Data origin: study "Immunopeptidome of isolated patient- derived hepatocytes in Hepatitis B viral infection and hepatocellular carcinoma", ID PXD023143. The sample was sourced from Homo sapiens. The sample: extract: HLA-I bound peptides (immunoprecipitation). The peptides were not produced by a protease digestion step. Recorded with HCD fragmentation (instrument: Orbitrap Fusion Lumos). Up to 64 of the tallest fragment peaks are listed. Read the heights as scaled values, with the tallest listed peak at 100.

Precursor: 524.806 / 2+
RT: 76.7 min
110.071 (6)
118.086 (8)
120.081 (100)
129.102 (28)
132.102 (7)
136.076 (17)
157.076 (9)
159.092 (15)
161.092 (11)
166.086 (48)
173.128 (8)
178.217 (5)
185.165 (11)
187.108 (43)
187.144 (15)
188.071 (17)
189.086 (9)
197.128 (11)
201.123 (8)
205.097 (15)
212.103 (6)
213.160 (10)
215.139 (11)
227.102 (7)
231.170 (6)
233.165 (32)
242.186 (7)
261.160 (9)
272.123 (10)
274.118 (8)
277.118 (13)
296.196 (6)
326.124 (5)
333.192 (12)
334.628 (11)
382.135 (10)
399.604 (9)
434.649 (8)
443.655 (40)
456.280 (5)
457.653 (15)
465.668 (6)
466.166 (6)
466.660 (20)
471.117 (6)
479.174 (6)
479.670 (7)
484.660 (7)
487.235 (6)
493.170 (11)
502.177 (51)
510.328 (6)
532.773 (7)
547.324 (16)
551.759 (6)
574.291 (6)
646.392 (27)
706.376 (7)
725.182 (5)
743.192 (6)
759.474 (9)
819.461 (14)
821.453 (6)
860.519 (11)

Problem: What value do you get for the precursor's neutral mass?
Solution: Result 1047.597 Da; calc: (m/z − 1.00728) × 2.

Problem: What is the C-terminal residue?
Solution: Tryptophan (W).

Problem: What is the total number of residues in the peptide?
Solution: 9 residues long.

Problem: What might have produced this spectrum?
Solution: TSTIVTLKW, probability 0.99

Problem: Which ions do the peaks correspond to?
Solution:
- immonium W, 159.092
- a2, 161.092
- b2, 189.086
- y1, 205.097
- b3-H2O, 272.123
- y2, 333.192
- y4, 547.324
- y5, 646.392
- y6, 759.474
- y7, 860.519

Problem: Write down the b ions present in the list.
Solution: b2.

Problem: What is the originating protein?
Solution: Interferon alpha/beta receptor 2 (IFNAR2, P48551), residues 258 to 266.

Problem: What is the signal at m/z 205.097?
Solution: The peak at m/z 205.097 is y1: the last residue (W), charge 1+.

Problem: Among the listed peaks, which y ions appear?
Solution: y1, y2, y4, y5, y6 and y7.